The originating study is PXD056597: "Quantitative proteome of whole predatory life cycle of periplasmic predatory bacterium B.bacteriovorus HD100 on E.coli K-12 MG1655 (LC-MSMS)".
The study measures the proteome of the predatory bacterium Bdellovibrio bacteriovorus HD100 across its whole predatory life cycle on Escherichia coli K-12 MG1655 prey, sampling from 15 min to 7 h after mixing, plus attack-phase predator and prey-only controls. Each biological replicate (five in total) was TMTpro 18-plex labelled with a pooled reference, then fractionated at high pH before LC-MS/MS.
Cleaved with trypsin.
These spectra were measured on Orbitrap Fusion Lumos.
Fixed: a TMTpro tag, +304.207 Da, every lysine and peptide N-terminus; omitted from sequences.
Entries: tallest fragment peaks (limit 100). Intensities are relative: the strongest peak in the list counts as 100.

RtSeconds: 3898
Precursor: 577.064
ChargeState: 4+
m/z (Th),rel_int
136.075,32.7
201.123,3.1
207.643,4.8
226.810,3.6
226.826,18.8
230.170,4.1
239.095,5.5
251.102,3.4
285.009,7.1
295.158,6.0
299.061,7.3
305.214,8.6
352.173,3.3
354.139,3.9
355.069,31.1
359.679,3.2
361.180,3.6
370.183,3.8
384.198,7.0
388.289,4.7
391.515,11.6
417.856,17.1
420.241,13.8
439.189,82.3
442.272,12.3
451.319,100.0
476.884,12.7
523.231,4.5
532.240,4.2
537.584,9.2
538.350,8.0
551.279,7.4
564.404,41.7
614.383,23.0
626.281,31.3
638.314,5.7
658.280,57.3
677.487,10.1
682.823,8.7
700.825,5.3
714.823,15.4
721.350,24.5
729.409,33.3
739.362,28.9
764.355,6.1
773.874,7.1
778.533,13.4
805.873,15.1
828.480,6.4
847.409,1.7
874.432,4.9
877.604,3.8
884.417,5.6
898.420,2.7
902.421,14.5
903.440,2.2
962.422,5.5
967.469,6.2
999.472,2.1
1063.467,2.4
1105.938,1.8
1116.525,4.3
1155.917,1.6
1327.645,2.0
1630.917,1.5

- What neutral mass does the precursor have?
  Mass (neutral) 2304.227 Da, computed as (m/z − 1.00728) × 4.

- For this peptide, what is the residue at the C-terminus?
  K, lysine.

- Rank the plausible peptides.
  HM[Oxidation]EEDTHDLVTLIK - very strong

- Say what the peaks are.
  451.32: y1, 439.19: b8(3+), 658.28: b8(2+), 564.40: y2, 714.82: b9(2+), 805.87: b11-18(2+), 778.53: y4, 476.88: b9(3+), 442.27: b1, 677.49: y3, 305.21: intact tag, 764.36: b10(2+), 295.16: b2(2+), 962.42: b5, 523.23: b6-18(2+), 532.24: b6(2+), 354.14: internal-DTH, 877.60: y5, 359.68: b3(2+), 201.12: internal-VT, 898.42: b5-64, 1063.47: b6, 999.47: b6-64

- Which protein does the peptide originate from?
  RNA polymerase sigma-54 factor (rpoN, Q6MPK9), residues 207 to 220.

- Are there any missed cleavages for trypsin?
  There are none.

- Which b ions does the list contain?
  b1, b2, b3, b5, b6, b8, b9 and b10.

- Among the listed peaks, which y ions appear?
  y1, y2, y3, y4 and y5.